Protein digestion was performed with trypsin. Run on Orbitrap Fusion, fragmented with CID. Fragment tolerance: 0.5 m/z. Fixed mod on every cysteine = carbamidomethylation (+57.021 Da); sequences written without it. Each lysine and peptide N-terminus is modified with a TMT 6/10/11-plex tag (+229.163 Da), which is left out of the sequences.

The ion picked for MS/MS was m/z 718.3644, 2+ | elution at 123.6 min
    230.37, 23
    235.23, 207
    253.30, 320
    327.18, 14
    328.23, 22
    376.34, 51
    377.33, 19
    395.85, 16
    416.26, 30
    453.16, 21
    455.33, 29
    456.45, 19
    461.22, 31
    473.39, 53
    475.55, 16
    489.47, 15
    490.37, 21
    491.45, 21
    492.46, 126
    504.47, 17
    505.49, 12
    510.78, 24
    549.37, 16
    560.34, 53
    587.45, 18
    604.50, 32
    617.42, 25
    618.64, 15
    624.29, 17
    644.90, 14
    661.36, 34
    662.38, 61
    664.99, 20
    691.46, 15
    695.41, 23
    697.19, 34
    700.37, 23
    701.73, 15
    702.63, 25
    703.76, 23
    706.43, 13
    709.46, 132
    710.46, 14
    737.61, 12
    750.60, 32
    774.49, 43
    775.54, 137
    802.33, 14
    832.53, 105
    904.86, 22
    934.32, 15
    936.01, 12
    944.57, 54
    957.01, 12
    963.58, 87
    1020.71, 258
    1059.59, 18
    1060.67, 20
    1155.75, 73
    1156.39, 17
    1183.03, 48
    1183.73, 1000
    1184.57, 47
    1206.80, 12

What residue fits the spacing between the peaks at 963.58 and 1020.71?
With a residue mass of 57.02, glycine (G) matches the gap of 57.13.

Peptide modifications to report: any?
Nope.

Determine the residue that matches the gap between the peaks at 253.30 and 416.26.
Subtraction gives 162.96, which matches the residue mass of tyrosine (Y) (163.06).

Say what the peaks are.
253.30 y2 +PH
416.26 y3 +Y
473.39 y4 +G
604.50 y5 +M
661.36 y6 +G
774.49 y7 +L
944.57 y9 +GI
492.46 b2 +FD
662.38 b4 +GI
775.54 b5 +L
832.53 b6 +G
963.58 b7 +M
1020.71 b8 +G
1183.73 b9 +Y
235.23 y2-H2O
455.33 y4-H2O
1155.75 a9
709.46 parent-H2O++
1184.57 b9 isotope

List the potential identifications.
#1 FDGILGMGYPH: 99%

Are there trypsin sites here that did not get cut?
No.